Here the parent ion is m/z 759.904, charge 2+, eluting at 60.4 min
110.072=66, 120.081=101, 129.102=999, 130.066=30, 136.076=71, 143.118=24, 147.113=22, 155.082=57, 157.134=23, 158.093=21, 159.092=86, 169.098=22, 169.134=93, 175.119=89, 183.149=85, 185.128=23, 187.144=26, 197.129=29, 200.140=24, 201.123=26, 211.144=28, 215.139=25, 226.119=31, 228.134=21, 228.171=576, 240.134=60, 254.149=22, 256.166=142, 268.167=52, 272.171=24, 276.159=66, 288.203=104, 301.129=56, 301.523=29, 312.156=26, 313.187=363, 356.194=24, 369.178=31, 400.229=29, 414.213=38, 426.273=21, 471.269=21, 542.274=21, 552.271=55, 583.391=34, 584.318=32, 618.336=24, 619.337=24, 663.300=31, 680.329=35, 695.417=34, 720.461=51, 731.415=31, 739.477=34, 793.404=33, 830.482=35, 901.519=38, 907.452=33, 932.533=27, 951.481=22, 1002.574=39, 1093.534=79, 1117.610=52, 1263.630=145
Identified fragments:
mz,ion
276.159,y2 +KE
552.271,y4 +FE
680.329,y5 +Q
793.404,y6 +L
907.452,y7 +N
1093.534,y8 +W
1263.630,y10 +GI
256.166,b2 +[Carbamidomethyl]-VV
313.187,b3 +G
426.273,b4 +I
663.300,y5-NH3
129.102,a1
228.171,a2
200.140,internal NL-CO
228.134,internal NL
301.129,internal WN
356.194,internal NLQ
414.213,internal IWN
542.274,internal WNLQ
120.081,Imm-F
159.092,Imm-W
ID: [Carbamidomethyl]-VVGIWNLQFEKE (leaning, 75%) or other (doubtful, 25%)
Measured neutral mass: 1517.793 Da

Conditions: The sample comes from Streptomyces peucetius subsp. caesius. Enzyme: trypsin. The instrument was Q Exactive HF, and the fragmentation method was HCD.